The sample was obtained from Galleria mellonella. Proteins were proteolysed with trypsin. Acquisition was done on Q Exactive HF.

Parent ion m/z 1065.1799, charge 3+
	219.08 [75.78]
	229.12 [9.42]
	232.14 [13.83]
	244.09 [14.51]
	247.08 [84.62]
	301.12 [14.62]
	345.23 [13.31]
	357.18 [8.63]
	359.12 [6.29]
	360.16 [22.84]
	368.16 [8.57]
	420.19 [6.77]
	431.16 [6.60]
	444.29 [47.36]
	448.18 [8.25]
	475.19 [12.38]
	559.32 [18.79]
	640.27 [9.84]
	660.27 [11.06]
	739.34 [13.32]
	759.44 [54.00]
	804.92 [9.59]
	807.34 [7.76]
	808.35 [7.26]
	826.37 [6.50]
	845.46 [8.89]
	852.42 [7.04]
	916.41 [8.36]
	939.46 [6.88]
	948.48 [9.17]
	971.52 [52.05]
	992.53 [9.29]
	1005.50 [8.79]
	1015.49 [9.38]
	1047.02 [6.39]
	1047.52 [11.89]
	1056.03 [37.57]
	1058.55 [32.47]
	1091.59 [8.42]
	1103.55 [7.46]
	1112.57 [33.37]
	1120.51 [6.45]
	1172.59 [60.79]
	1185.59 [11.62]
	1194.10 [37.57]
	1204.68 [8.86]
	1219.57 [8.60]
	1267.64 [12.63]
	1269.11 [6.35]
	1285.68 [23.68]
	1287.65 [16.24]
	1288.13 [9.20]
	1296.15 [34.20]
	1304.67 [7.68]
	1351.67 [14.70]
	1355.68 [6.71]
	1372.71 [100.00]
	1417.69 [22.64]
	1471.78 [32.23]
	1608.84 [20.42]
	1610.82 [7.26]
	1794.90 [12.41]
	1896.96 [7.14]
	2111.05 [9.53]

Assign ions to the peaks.
232.14 y2, 345.23 y3, 444.29 y4, 559.32 y5, 759.44 y7, 971.52 y9, 1058.55 y10, 1172.59 y11, 1285.68 y12, 1372.71 y13, 1471.78 y14, 1608.84 y15, 804.92 y15++, 1794.90 y17, 948.48 y18++, 1005.50 y19++, 2111.05 y20, 1056.03 y20++, 1112.57 y21++, 1194.10 y22++, 1267.64 y23++, 1296.15 y24++, 1417.69 y26++, 247.08 b2, 360.16 b3, 475.19 b4, 660.27 b6, 807.34 b7, 1355.68 y13-NH3, 1047.02 y20-H2O++, 1047.52 y20-NH3++, 1185.59 y22-NH3++, 1351.67 y25-NH3++, 219.08 a2, 229.12 ID internal, 244.09 DQ internal, 301.12 DQG internal, 357.18 IDQ internal, 368.16 GFY internal, 448.18 DQGF internal

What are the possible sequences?
DMIDQGFYITNTGEHVSINSPDSIDVLGR
Estimated confidence: 99%